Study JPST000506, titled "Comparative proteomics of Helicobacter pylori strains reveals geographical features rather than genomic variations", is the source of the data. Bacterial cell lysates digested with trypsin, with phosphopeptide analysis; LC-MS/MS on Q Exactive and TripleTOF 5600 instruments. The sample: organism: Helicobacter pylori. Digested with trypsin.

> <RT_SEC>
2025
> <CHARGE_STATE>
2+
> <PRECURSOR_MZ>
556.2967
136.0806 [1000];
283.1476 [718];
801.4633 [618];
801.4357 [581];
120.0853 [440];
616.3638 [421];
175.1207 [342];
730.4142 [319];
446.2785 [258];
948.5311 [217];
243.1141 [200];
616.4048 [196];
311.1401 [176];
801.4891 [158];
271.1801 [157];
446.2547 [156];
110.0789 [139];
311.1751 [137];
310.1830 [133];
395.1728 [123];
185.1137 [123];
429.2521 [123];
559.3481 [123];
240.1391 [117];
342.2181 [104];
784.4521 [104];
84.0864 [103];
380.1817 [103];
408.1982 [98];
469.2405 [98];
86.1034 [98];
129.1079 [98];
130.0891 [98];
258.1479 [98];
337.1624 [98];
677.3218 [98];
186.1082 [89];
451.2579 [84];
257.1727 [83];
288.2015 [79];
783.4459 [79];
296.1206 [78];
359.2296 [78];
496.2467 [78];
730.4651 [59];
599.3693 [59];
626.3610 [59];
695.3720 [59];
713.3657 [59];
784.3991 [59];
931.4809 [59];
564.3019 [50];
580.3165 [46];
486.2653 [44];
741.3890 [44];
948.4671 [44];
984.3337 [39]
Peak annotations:
  175.12 y1
  288.20 y2
  359.23 y3
  446.28 y4
  559.35 y5
  616.36 y6
  730.41 y7
  801.46 y8
  948.53 y9
  311.14 b2
  271.18 y2-NH3
  342.22 y3-NH3
  429.25 y4-NH3
  599.37 y6-NH3
  713.37 y7-NH3
  783.45 y8-H2O
  784.45 y8-NH3
  931.48 y9-NH3
  136.08 a1
  283.15 a2
  258.15 int GIS
Peptide: YFANGISALR
Probability: 99%
Share of listed intensity explained: 55%; Backbone bonds with an ion: 9 of 9; Precursor neutral mass: 1110.579 Da